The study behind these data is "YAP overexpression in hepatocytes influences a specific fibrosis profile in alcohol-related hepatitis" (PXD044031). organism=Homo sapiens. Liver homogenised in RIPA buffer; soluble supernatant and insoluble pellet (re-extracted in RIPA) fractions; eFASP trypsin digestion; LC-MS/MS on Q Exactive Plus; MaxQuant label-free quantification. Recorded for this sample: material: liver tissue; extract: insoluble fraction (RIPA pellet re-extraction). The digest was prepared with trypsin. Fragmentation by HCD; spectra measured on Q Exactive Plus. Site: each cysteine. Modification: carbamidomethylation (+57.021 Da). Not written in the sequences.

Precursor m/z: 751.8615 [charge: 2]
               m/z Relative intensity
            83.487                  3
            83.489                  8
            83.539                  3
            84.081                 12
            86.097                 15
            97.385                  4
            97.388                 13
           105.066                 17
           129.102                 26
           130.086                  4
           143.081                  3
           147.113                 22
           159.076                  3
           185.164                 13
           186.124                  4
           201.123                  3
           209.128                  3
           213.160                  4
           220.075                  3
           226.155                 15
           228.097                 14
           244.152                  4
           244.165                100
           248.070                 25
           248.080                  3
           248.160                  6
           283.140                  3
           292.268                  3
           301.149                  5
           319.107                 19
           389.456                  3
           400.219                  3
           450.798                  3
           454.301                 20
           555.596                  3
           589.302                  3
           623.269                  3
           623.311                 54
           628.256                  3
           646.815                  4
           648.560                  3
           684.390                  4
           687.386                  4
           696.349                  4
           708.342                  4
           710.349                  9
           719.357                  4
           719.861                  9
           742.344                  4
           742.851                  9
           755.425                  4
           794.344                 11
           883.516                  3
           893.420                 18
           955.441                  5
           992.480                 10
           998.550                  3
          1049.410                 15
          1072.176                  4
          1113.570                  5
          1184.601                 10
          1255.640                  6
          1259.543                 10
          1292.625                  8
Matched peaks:
147.11	y1
244.17	y2
454.30	y4
684.39	y6
755.43	y7
883.52	y8
998.55	y9
1113.57	y10
1184.60	y11
1255.64	y12
708.34	y13^2
248.07	b2
319.11	b3
1049.41	b10
1259.54	b12
129.10	y1-18
130.09	y1-17
226.16	y2-18
220.08	a2
742.85	prec-18^2
143.08	AA internal
84.08	K-17 immonium
86.10	L/I immonium
Putative IDs:
  SCAADDKATEPLPK, 99%
PTMs: only the fixed ones
Calculated monoisotopic mass: 1501.7083 Da
Precursor mass error: +0.1 ppm
Bonds covered: 11 of 13
From protein: Glycine amidinotransferase, mitochondrial (GATM, P50440)
Protein positions: 49-62
Organism: Homo sapiens
Measured neutral mass: 1501.708 Da
Stretches of unproven order: T9-E10, P11-L12